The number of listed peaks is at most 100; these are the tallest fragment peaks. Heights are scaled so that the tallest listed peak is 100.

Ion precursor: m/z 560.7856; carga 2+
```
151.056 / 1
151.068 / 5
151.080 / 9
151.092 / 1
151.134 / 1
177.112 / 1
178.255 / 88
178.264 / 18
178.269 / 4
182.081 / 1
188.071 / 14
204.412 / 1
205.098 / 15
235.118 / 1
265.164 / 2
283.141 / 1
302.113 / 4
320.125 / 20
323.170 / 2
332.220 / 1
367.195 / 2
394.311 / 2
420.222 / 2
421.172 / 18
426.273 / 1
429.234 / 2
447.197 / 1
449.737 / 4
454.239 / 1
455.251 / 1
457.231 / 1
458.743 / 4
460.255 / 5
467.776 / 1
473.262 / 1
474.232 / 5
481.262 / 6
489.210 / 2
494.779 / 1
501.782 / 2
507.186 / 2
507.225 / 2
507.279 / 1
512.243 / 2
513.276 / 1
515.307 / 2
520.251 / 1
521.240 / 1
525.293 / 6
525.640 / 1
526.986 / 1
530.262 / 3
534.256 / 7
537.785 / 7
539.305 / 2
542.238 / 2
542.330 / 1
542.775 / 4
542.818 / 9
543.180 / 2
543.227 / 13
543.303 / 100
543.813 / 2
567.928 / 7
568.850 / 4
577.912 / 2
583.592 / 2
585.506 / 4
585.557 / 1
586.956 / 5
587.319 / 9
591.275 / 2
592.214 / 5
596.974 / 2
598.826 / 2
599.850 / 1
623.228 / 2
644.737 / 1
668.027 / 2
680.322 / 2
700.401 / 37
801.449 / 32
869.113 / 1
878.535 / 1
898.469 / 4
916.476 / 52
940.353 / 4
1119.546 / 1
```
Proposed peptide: RTTDLLTDW
Match probability: 99%
Could also be: none found
PTMs: none
From protein: Cytoplasmic dynein 1 heavy chain 1 (DYNC1H1, Q14204)
Residues: 1253-1261
Taxon: Homo sapiens
Measured neutral mass: 1119.557 Da
Ions assigned: 916.476 (b8) | 700.401 (b6) | 801.449 (b7) | 320.125 (y2) | 421.172 (y3) | 205.098 (y1) | 587.319 (b5) | 534.256 (y4) | 474.232 (b4) | 458.743 (b8^2+) | 898.469 (b8-18) | 302.113 (y2-18) | 449.737 (b8-18^2+)

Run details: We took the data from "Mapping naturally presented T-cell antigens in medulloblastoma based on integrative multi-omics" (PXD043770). Sample organism: Homo sapiens. The sample: material: brain tumor tissue; clinical group: medulloblastoma; extract: HLA class I immunoprecipitation (W6/32). The peptides were measured without protease digestion. The measurements used Orbitrap Fusion Lumos as the mass spectrometer and CID for fragmentation.